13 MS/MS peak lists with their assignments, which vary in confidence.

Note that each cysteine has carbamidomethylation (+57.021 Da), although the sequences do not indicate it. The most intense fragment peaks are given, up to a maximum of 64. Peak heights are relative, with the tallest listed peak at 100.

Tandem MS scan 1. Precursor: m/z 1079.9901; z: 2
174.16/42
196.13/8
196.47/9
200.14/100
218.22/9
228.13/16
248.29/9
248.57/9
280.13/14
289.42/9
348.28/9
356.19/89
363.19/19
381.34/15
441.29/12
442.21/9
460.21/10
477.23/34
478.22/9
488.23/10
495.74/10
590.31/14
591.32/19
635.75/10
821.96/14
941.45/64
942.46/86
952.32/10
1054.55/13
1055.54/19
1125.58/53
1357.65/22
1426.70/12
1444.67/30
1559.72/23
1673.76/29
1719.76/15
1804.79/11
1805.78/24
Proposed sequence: NLQMNDSCAAISTYLNSEK
How sure: strong, 90%
Also possible: n/a
Ion assignments: y3 +SEK at 363.19, y4 +N at 477.23, y5 +L at 590.31, y8 +STY at 941.45, y9 +I at 1054.55, y10 +A at 1125.58, b2 +NL at 228.13, b3 +Q at 356.19, y4-NH3 at 460.21, a2 at 200.14

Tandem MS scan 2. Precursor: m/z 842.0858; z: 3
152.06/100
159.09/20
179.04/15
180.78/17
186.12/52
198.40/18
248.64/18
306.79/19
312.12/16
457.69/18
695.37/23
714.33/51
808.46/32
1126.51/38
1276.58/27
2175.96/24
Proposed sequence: RADGWQGFAADTPLTEIGYLQSK
How sure: weak, 60%
Also possible: n/a
Ion assignments: y6 at 695.37, y7 +I at 808.46, b6 at 714.33, b12 at 1276.58, immonium W at 159.09

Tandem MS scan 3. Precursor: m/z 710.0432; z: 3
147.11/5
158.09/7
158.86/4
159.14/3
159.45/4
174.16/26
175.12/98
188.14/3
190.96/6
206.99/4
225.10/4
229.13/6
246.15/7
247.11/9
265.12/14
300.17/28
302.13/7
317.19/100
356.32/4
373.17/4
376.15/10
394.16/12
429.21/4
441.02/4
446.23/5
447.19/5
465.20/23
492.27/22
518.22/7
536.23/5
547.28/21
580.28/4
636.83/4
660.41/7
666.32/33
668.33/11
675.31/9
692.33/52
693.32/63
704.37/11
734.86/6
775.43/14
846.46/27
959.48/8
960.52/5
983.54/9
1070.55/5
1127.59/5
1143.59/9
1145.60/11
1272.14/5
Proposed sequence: EALRDLFNVSHADITTVAR
How sure: strong, 90%
Also possible: n/a
Ion assignments: y1 +R at 175.12, y2 +A at 246.15, y6 at 660.41, y7 +D at 775.43, y8 +A at 846.46, y9 +H at 983.54, y9++ at 492.27, y10 +S at 1070.55, b8 at 959.48, b10 +VS at 1145.60, b13++ +HAD at 734.86, y1-NH3 at 158.09, y2-NH3 at 229.13, b10-H2O at 1127.59, precursor-NH3+++ at 704.37

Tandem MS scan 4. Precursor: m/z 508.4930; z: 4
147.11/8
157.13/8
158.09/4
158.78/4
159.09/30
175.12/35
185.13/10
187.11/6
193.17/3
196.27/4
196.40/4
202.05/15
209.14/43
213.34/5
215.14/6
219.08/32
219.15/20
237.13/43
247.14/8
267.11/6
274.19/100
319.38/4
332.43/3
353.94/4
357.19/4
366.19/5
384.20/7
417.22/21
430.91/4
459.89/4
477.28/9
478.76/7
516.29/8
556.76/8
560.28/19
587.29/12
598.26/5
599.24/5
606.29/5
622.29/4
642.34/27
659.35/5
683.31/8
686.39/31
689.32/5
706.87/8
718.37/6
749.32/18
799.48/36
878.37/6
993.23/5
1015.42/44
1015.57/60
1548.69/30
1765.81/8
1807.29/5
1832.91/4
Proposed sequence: HVFVGDDEGRVHMYDVR
How sure: very strong, 99%
Also possible: n/a
Ion assignments: y1 +R at 175.12, y2 +V at 274.19, y5 +MYD at 683.31, y13 at 1548.69, b2 +HV at 237.13, b3 +F at 384.20, b10++ at 556.76, b11++ +V at 606.29, y1-NH3 at 158.09, y10-H2O++ at 622.29, b3-H2O at 366.19, a2 at 209.14

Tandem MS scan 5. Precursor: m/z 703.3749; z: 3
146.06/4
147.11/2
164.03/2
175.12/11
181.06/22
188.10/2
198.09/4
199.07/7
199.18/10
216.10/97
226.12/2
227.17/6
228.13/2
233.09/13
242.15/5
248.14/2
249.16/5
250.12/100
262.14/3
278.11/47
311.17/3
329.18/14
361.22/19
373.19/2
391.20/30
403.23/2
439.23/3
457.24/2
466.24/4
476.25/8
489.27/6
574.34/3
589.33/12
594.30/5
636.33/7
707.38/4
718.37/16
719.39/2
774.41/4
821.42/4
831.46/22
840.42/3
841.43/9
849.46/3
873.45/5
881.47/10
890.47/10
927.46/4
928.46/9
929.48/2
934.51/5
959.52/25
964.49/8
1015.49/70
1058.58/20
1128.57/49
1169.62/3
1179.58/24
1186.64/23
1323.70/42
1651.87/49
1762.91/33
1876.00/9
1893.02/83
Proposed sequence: SQLQSQLHQVQLELDSVR
How sure: very strong, 99%
Also possible: n/a
Ion assignments: y1 +R at 175.12, y3 +SV at 361.22, y4 +D at 476.25, y5 +L at 589.33, y6 +E at 718.37, y7 +L at 831.46, y8 +Q at 959.52, y9 +V at 1058.58, y10 +Q at 1186.64, y11 +H at 1323.70, y14 +SQL at 1651.87, y15++ +Q at 890.47, y16 +L at 1893.02, b2 +SQ at 216.10, b3 +L at 329.18, b4 +Q at 457.24, y10-NH3 at 1169.62, y13-NH3++ at 774.41, y15-NH3 at 1762.91, y15-H2O++ at 881.47, y16-NH3 at 1876.00, b2-H2O at 198.09, b2-NH3 at 199.07, b3-H2O at 311.17, b4-H2O at 439.23, a2 at 188.10, int. QV at 228.13, int. QL at 242.15, int. SQLH at 466.24

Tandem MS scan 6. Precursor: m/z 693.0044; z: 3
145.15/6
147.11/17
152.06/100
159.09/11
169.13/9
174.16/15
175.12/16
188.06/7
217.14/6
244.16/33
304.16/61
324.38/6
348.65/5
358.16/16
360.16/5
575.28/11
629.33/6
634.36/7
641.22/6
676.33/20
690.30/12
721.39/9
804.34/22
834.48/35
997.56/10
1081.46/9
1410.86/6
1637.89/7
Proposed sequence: LGNHLVSLYFENDGNQEK
How sure: strong, 90%
Also possible: n/a
Ion assignments: y1 +K at 147.11, y5 at 575.28, y6 +D at 690.30, y7 +N at 804.34, b6 at 634.36, b7 +S at 721.39, b8 +L at 834.48, b9 +Y at 997.56

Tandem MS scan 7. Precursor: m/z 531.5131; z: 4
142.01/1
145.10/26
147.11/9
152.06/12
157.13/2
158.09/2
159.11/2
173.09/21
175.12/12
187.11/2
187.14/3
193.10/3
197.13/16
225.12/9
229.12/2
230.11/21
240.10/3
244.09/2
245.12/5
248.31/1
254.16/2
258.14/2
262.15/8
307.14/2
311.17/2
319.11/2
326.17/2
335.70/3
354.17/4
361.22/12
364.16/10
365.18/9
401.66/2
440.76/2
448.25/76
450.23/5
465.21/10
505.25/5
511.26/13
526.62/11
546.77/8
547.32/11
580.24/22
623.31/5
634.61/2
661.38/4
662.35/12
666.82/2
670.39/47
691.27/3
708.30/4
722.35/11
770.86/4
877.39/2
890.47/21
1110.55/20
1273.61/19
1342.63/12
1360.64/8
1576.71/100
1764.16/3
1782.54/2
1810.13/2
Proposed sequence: RPAADNRPMTYSTDVSVSR
How sure: very strong, 99%
Also possible: n/a
Ion assignments: y1 +R at 175.12, y2 +S at 262.15, y3 +V at 361.22, y4 +S at 448.25, y5 +V at 547.32, y6 +D at 662.35, y12 at 1342.63, b2 +RP at 254.16, b5 +AAD at 511.26, b9++ at 505.25, b10 +T at 1110.55, b11 +Y at 1273.61, b12 +S at 1360.64, b14 +TD at 1576.71, y1-NH3 at 158.09, y2-NH3 at 245.12, b10-H2O++ at 546.77, b13-H2O++ at 722.35, int. VS-CO at 159.11, int. VS at 187.11, int. PMTYS at 580.24

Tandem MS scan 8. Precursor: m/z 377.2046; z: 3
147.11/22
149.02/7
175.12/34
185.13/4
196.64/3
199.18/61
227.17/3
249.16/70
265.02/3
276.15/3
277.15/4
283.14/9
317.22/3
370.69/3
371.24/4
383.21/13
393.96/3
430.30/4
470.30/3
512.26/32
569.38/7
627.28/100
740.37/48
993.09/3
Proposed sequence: YIIIDEAHR
How sure: very strong, 99%
Also possible: n/a
Ion assignments: y1 +R at 175.12, y3 +AH at 383.21, y4 +E at 512.26, y5 +D at 627.28, y6 +I at 740.37, y6++ at 370.69, b2 +YI at 277.15, a2 at 249.16, int. II-CO at 199.18, int. II at 227.17

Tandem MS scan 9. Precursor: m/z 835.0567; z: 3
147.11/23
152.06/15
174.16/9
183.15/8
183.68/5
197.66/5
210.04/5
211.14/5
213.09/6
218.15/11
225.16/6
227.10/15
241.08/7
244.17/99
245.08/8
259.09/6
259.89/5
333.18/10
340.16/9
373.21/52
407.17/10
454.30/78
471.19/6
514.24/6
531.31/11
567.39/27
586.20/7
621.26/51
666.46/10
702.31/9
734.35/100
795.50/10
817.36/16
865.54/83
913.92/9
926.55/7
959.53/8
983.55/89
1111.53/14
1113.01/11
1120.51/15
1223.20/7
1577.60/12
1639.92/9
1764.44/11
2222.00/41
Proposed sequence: RGEYDLPDEEDEEMEVIPLPK
How sure: strong, 90%
Also possible: n/a
Ion assignments: y1 +K at 147.11, y2 +P at 244.17, y4 +PL at 454.30, y5 +I at 567.39, y6 +V at 666.46, y7 +E at 795.50, y8 +M at 926.55, b5 at 621.26, b6 +L at 734.35, int. LP-CO at 183.15, int. LP at 211.14, int. PD at 213.09, int. EE-H2O at 241.08, int. DE at 245.08, int. EE at 259.09, int. PDEED at 586.20

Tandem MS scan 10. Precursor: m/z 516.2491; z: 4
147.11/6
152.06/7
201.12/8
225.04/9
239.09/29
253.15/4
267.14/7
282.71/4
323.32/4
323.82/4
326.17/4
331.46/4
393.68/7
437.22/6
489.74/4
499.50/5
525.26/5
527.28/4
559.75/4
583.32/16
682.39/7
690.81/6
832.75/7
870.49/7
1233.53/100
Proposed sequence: NRDREDAFNDFVGELHK
How sure: strong, 90%
Also possible: n/a
Ion assignments: y1 +K at 147.11, y5 at 583.32, y6 +V at 682.39, b6++ at 393.68, b9++ +AFN at 559.75, b10 +D at 1233.53, b11++ +F at 690.81, y2-NH3 at 267.14, b4-NH3 at 525.26

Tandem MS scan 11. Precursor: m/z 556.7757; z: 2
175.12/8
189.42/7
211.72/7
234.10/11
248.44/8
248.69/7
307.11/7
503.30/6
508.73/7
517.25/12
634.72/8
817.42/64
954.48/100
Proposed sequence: GTHGQEQVTR
How sure: strong, 90%
Also possible: n/a
Ion assignments: y1 +R at 175.12, y4 +QVT at 503.30, y7 +GQE at 817.42, y8 +H at 954.48

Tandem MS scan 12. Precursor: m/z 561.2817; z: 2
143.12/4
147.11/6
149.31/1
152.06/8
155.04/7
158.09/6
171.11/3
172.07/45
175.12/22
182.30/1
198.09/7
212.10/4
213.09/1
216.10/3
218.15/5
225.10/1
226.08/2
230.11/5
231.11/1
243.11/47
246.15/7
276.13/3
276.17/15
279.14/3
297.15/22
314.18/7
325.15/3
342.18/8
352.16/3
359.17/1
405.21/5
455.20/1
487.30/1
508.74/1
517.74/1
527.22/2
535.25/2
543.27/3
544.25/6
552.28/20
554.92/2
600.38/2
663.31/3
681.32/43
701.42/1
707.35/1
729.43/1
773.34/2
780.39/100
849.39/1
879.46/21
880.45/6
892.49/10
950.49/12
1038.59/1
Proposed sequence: GNAVVEFETR
How sure: very strong, 99%
Also possible: n/a
Ion assignments: y1 +R at 175.12, y2 +T at 276.17, y3 +E at 405.21, y4 +F at 552.28, y5 +E at 681.32, y6 +V at 780.39, y7 +V at 879.46, y8 +A at 950.49, b2 +GN at 172.07, b3 +A at 243.11, b4 +V at 342.18, y1-NH3 at 158.09, y4-NH3 at 535.25, y5-H2O at 663.31, b2-NH3 at 155.04, b3-H2O at 225.10, b3-NH3 at 226.08, b4-NH3 at 325.15, a4 at 314.18, int. AV-CO at 143.12, int. AV at 171.11

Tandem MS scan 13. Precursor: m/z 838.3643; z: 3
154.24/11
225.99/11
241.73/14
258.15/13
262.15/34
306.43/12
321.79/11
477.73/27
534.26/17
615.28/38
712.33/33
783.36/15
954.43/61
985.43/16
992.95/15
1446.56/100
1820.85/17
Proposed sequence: RGDTAGGPQNISGDSDDSASTFDSR
How sure: strong, 90%
Also possible: n/a
Ion assignments: y2 +SR at 262.15, y7 at 783.36, y9 +DS at 985.43, y14 at 1446.56, b7 at 615.28, b8 +P at 712.33, b10 +QN at 954.43, b10++ at 477.73, b11++ +I at 534.26

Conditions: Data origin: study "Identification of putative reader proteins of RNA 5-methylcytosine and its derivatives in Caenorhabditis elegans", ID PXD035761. The material is from Caenorhabditis elegans. Peptides were generated by digestion with trypsin. Recorded on Q Exactive. Processing: isotope clusters collapsed and converted to charge 1; other peaks left as measured.